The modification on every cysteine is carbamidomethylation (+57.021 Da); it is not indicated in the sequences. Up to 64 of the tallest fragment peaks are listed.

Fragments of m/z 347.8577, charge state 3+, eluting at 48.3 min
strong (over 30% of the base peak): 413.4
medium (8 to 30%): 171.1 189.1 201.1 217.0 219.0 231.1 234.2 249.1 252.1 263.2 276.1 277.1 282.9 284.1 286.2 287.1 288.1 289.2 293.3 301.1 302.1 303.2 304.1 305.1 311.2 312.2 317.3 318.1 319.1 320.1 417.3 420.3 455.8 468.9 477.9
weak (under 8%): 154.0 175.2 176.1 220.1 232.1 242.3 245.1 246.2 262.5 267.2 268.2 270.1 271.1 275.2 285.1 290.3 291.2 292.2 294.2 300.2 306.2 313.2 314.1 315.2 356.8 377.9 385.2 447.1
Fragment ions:
| m/z | ion |
|---|---|
| 413.4 | y7²⁺ |
| 477.9 | y8²⁺ +E |
| 217.0 | b2 +SE |
| 312.2 | b3-H2O |
| 189.1 | a2 |
| 234.2 | y2 or b4²⁺ |
Putative peptide: SELHDLLSK
Match confidence: 0.90
Other candidates: none found
Molecular formula: C45H76N12O16
Precursor error: +1.0 ppm
Share of listed intensity explained: 23%
Precursor neutral mass: 1040.551 Da
Residues whose order the peaks leave open: L3-K9

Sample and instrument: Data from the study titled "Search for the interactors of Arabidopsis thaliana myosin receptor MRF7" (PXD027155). Material from Arabidopsis thaliana was analysed. The sample: strain: Col-0; material: whole seedlings; genotype: wild type; treatment: GFP-Trap pull-down; time: 2 weeks; medium: half-strength MS agar; extract: GFP-Trap co-immunoprecipitate, in-gel trypsin digest. The protease here was trypsin. Setup: LTQ Orbitrap Velos, CID. The fragment scans are low resolution (about ±0.5 m/z).